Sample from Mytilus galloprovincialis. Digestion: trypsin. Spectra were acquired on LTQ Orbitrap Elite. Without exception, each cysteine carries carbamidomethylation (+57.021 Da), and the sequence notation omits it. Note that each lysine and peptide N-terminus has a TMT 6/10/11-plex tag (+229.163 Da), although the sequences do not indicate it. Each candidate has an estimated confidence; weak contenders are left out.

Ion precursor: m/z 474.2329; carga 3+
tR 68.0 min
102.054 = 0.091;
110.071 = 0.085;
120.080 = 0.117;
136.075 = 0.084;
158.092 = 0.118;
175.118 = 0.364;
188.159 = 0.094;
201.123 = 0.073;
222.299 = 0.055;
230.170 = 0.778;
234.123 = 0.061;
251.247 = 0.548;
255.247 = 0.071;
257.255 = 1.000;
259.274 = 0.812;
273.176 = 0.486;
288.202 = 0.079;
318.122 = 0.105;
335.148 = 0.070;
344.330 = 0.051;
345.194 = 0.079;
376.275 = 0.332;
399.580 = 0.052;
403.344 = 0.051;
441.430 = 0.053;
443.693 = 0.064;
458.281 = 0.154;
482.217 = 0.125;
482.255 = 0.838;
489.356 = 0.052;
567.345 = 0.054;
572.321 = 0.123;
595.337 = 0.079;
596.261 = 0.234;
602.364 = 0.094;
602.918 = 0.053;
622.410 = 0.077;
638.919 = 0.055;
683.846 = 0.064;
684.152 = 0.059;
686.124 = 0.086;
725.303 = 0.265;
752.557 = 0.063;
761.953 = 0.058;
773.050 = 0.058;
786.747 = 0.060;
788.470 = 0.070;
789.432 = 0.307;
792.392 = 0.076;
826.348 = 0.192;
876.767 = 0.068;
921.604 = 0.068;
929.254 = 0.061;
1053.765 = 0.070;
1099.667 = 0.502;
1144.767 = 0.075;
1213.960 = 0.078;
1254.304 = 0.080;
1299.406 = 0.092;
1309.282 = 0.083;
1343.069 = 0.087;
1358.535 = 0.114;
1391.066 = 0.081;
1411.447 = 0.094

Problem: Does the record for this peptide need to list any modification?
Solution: None to report.

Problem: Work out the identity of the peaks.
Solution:
  102.054 imm. E
  110.071 imm. H
  120.080 imm. F
  158.092 y1-NH3
  175.118 y1
  230.170 cleaved tag
  318.122 y2-NH3
  335.148 y2
  482.217 y3
  482.255 b2
  567.345 a3
  595.337 b3
  596.261 y4
  725.303 y5
  826.348 y6

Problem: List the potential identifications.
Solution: HDLTENFCR
Confidence: 0.99
Could also be: none close

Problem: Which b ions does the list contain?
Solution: b2 and b3.